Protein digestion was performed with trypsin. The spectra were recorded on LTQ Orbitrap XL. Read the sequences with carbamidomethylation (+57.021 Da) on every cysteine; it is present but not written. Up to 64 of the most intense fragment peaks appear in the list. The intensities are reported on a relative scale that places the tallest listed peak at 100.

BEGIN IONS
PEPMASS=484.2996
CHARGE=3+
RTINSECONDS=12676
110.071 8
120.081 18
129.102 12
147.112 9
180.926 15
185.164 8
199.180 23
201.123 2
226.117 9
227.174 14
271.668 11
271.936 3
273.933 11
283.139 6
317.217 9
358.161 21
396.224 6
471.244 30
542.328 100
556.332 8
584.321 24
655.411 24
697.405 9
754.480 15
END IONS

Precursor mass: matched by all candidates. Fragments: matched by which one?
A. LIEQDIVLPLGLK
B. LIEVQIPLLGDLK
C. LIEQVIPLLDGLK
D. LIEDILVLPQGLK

Selected: D, LIEDILVLPQGLK. Ion matches (b and y): 3 for A, 2 for B, 3 for C and 10 for D.

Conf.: 99%
Fragment ions:
mz,ion
147.112,y1
317.217,y3
542.328,y5
271.668,y5++
655.411,y6
754.480,y7
227.174,b2
471.244,b4
584.321,b5
697.405,b6
129.102,y1-H2O
199.180,a2
556.332,a5
226.117,PQ internal
283.139,PQG internal
358.161,IED internal
396.224,LPQG internal